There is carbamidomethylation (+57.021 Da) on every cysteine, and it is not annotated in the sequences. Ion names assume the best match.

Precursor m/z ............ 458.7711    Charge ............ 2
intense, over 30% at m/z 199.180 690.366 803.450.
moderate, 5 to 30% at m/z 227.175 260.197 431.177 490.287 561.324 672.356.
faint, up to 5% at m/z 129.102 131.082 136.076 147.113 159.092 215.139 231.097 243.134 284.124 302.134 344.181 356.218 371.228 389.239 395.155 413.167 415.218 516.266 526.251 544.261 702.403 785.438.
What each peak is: 147.113: y1; 260.197: y2; 389.239: y3; 490.287: y4; 561.324: y5; 690.366: y6; 803.450: y7; 227.175: b2; 356.218: b3; 129.102: y1-H2O; 371.228: y3-H2O; 672.356: y6-H2O; 785.438: y7-H2O; 199.180: a2; 215.139: int. LE-CO; 231.097: int. TE; 243.134: int. LE; 284.124: int. EAT-H2O; 302.134: int. EAT; 344.181: int. TEL; 415.218: int. LEAT; 431.177: int. EATE
Best match: LLEATELK (secure, 99%)
Error: -0.1 ppm
Explained intensity: 94%
Cleavages seen: 7 of 7
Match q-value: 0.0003
Species: Homo sapiens
Observed mass: 915.528 Da

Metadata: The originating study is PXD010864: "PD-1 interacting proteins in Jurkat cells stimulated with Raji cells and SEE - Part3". The biological source of the sample is Homo sapiens. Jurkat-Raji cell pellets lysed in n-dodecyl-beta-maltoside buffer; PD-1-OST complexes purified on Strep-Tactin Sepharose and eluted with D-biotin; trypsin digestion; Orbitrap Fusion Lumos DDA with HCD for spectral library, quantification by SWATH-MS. Proteolysis: trypsin. Instrument: Orbitrap Fusion Lumos. Where isotope peaks gave a fragment's charge, it was converted to its singly charged m/z.